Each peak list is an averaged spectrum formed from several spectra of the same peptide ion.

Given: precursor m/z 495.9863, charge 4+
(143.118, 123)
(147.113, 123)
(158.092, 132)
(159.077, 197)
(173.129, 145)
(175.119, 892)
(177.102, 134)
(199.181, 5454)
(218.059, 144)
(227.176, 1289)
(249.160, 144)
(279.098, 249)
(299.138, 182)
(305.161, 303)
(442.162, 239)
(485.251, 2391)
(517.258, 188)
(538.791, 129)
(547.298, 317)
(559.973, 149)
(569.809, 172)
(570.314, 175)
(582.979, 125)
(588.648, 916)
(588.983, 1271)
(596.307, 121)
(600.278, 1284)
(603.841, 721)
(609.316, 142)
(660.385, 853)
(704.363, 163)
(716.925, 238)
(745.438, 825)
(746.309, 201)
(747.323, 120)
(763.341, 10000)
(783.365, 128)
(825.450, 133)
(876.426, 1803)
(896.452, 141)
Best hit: DNC[Carbamidomethyl]GFGLIAHIEGEPSHK (good, 90%)
PTMs: carbamidomethylation on C3
Chemical formula: C85H129N25O28S
Monoisotopic mass: 1979.9160 Da
Backbone bonds with an ion: 6 of 17
From protein: Glutamate synthase [NADPH] large chain (gltB, P09831)
Location: 10-27
Stretches of unproven order: D1-N2, C3-L7, I8-A9, E12-H17
Interpreted peaks: 876.426: y16++ | 517.258: y9++ | 609.316: y11++ | 896.452: y8 | 177.102: y3-H2O++ | 783.365: y7 | 147.113: y1

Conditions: The sample comes from Escherichia coli. The fragmentation method was HCD.